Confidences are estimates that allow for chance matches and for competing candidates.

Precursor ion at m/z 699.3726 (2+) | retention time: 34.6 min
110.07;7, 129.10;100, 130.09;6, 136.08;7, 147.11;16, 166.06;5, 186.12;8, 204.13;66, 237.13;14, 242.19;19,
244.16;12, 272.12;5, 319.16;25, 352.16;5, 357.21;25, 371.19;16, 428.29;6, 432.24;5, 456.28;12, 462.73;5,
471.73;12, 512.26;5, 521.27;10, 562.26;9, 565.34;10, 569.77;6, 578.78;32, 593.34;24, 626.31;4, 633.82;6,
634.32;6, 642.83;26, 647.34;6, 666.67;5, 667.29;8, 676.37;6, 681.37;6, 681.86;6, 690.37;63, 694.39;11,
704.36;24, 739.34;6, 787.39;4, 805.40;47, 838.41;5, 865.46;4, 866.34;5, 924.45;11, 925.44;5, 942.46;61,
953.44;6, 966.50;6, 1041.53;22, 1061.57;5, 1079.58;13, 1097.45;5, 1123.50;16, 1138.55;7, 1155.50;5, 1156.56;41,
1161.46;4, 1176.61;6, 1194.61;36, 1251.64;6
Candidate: LKDVHTGNTLN[+0.9840]GK 99%
Mods: deamidation on N11; Calculated monoisotopic mass: 1396.7310 Da; Mass error: -0.3 ppm; Bonds covered: 12 of 12
Fragment assignments:
ion	m/z
H immonium	110.07
y1-18	129.10
y1-17	130.09
y1	147.11
y2-18	186.12
y2	204.13
VH internal	237.13
b2	242.19
y3	319.16
DVH internal	352.16
b3	357.21
a4	428.29
y4	432.24
b4	456.28
y9-18(2+)	462.73
y9(2+)	471.73
y10-18(2+)	512.26
y10(2+)	521.27
a5	565.34
y11-18(2+)	569.77
y11(2+)	578.78
b5	593.34
y12-18(2+)	633.82
y12-17(2+)	634.32
y12(2+)	642.83
y6	647.34
p-18(2+)	690.37
b6	694.39
y7	704.36
y8-18	787.39
y8	805.40
b8	865.46
y9-18	924.45
y9-17	925.44
y9	942.46
b9	966.50
y10	1041.53
b10-18	1061.57
b10	1079.58
y11-18	1138.55
y11	1156.56
b11-18	1176.61
b11	1194.61
b12	1251.64

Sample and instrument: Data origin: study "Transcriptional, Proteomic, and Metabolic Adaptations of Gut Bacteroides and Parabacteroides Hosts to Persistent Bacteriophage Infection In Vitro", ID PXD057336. Cleavage enzyme: trypsin. Tandem mass spectra were obtained on Orbitrap Exploris 480 by means of HCD fragmentation.